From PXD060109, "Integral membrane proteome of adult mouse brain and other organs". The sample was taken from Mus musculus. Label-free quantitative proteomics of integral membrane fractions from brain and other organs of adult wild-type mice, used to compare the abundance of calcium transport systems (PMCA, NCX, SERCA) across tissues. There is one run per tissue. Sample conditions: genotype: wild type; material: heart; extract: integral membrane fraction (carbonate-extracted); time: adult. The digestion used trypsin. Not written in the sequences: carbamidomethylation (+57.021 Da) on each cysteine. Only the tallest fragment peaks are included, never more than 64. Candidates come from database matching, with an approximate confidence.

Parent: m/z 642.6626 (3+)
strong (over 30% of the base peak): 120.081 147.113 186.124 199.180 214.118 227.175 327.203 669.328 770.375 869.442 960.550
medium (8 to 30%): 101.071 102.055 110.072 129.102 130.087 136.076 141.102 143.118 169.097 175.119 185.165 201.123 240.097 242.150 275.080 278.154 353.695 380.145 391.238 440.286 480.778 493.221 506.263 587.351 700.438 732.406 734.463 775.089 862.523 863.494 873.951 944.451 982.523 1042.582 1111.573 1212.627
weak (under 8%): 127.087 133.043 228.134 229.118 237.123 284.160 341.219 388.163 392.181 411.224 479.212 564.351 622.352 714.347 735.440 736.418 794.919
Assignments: 102.055 (imm(E)) | 129.102 (y1-H2O+) | 130.087 (y1-NH3+) | 133.043 (imm(C(cam))) | 136.076 (imm(Y)) | 147.113 (y1+) | 186.124 (a2+) | 199.180 (int. II-CO) | 201.123 (int. VT) | 214.118 (b2+) | 227.175 (int. II) | 228.134 (int. IN) | 229.118 (int. DL) | 275.080 (int. NC) | 278.154 (y2+) | 327.203 (b3+) | 341.219 (int. IIN) | 380.145 (int. TYD) | 388.163 (int. INC) | 391.238 (y3+) | 392.181 (int. YDL) | 440.286 (b4+) | 479.212 (int. VTYD) | 506.263 (y4+) | 669.328 (y5+) | 770.375 (y6+) | 869.442 (y7+) | 944.451 (b8+) | 982.523 (y8+) | 1111.573 (y9+) | 1212.627 (y10+)
Candidates: {"NVIINCTELVTYDLMK": "high"}
Modified residues: only the fixed ones
Monoisotopic mass: 1924.9638 Da
Error: +1.1 ppm
Bond coverage: 13 of 15
Source protein: Mitochondrial brown fat uncoupling protein 1 (Ucp1, P12242)
Residues: 184-199
Species: Mus musculus
Measured neutral mass: 1924.966 Da
Stretches of unproven order: N1-V2, N5-C6